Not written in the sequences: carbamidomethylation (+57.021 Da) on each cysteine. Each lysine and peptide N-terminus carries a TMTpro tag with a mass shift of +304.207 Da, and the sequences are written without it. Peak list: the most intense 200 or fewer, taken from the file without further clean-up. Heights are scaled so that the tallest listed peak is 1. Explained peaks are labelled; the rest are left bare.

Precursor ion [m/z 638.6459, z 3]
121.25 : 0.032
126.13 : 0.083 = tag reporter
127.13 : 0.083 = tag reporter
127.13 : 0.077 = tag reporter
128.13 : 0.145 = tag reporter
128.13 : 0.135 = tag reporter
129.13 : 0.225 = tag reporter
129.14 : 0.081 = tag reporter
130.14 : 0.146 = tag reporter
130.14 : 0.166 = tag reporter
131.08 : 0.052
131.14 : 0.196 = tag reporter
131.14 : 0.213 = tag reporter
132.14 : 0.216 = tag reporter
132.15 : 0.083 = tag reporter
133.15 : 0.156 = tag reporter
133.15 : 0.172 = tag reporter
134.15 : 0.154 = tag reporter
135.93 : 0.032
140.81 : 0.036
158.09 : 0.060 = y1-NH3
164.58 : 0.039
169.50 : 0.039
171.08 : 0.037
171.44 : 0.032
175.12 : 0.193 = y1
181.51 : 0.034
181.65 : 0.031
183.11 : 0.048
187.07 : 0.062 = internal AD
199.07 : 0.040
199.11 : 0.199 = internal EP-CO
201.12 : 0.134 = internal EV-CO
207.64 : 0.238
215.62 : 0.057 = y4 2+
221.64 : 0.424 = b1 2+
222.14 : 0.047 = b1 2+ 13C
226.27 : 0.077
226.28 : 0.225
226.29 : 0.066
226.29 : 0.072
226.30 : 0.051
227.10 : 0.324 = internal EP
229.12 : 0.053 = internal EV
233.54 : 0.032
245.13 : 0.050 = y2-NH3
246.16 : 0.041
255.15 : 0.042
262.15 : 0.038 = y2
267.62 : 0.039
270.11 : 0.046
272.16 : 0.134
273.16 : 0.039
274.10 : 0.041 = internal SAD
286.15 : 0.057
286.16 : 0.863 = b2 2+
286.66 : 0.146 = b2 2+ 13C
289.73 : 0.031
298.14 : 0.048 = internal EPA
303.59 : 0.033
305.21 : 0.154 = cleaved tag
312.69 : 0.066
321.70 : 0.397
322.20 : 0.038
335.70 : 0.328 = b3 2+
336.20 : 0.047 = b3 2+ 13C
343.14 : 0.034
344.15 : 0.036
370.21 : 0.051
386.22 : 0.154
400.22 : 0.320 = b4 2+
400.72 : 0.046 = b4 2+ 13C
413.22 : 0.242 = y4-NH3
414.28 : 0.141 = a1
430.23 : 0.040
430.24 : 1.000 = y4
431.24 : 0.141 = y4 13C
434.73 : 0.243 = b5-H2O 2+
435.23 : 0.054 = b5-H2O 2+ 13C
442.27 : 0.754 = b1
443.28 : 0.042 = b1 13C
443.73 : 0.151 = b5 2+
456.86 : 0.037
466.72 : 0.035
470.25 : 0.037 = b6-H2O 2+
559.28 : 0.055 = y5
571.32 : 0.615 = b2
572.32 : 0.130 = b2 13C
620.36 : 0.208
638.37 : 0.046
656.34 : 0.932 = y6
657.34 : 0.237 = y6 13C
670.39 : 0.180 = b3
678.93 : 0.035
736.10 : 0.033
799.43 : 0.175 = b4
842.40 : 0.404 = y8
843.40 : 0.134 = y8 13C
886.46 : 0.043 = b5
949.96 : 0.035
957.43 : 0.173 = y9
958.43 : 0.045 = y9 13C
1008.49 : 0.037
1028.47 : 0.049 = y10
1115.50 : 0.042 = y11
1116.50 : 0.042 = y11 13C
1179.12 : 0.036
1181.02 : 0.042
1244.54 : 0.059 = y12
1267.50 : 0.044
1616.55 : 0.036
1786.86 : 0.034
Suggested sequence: HEVESADGEPEPASR - 0.99
Modifications: only the fixed ones
Calculated mass: 1912.9087 Da
Precursor error: +3.7 ppm
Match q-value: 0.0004
Protein: Neurotensin receptor type 2 (Ntsr2, Q63384)
Location: 178-192
Protein's organism: Rattus norvegicus
Neutral mass: 1912.916 Da

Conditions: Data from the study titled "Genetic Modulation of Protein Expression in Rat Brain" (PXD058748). The material is from Rattus norvegicus. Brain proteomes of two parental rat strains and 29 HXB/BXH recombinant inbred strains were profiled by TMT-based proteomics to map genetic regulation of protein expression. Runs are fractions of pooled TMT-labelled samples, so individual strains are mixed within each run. Experimental condition: material: whole brain. Proteolytic enzyme: trypsin. Run on Orbitrap Fusion, fragmented with HCD.